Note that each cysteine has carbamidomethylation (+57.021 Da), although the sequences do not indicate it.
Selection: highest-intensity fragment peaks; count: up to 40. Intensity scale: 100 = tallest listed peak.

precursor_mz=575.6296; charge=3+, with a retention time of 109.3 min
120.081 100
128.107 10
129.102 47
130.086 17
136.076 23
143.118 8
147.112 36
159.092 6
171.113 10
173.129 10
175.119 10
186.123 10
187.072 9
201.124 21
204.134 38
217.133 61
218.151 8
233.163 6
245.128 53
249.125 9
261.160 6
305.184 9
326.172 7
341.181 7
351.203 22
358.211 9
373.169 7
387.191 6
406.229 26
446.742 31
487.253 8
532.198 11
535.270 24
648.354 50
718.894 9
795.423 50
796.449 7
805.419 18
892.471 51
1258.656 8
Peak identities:
147.112: y1 +K
218.151: y2 +A
305.184: y3 +S
406.229: y4 +T
535.270: y5 +E
648.354: y6 +L
795.423: y7 +F
892.471: y8 +P
446.742: y8++
129.102: y1-H2O
130.086: y1-NH3
201.124: y2-NH3
532.198: b5-H2O
249.125: a2
143.118: int. LG-CO
171.113: int. LG
187.072: int. AD
217.133: int. PF-CO
233.163: int. FL-CO
245.128: int. PF
261.160: int. FL
358.211: int. IPF
373.169: int. DSLG
487.253: int. PFLE
120.081: immonium F
Potential peptides:
1. EFADSLGIPFLETSAK (confident, 99%)
PTMs: none
Chemical formula: C79H121N17O26
Calculated monoisotopic mass: 1723.8669 Da
Error: +0.1 ppm
Intensity explained: 78%
Backbone bonds with an ion: 8 of 15
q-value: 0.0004
Order not shown by the fragments: E1-I8

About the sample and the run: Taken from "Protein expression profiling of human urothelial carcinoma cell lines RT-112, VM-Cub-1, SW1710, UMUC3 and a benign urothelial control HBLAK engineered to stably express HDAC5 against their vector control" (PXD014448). The biological source of the sample is Homo sapiens. Sample conditions: strain: HBLAK; material: cultured cells; genotype: empty vector control; health: benign urothelial; medium: CnT-Prime epithelial culture medium. The proteins underwent trypsin digestion. MS2 spectra: HCD, acquired on Q Exactive.